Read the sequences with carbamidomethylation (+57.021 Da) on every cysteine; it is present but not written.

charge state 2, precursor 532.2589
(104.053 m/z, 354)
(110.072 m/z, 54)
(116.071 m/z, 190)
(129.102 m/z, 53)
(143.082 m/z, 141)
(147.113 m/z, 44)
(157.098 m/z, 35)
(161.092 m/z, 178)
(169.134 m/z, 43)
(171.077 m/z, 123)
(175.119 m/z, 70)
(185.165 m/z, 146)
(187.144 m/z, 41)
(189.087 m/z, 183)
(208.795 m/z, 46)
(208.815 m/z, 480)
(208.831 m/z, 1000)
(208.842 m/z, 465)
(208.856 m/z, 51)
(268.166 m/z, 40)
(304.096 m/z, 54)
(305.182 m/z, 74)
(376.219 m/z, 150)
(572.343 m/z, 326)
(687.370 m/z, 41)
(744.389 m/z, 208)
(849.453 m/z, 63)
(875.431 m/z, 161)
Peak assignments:
ion	m/z
y1	147.113
y3	305.182
y4	376.219
y6	572.343
y7	687.370
y8	744.389
y9	875.431
b2	189.087
y1-H2O	129.102
b2-H2O	171.077
a2	161.092
int. PVA	268.166
int. MGD	304.096
M immonium	104.053
Interpretation: STMGDPVASAK
How sure: confident, 99%
Competing matches: none close
Monoisotopic mass: 1062.5016 Da; Precursor error: +1.6 ppm; Matched intensity: 41%; Bonds covered: 7 of 10

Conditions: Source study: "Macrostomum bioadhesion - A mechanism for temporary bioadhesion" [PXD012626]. Sample species: Macrostomum lignano. Conditions of this sample: strain: DV1; material: tail tissue; extract: deglycosylated. Proteins were subjected to digestion with trypsin. These are HCD spectra acquired on Q Exactive.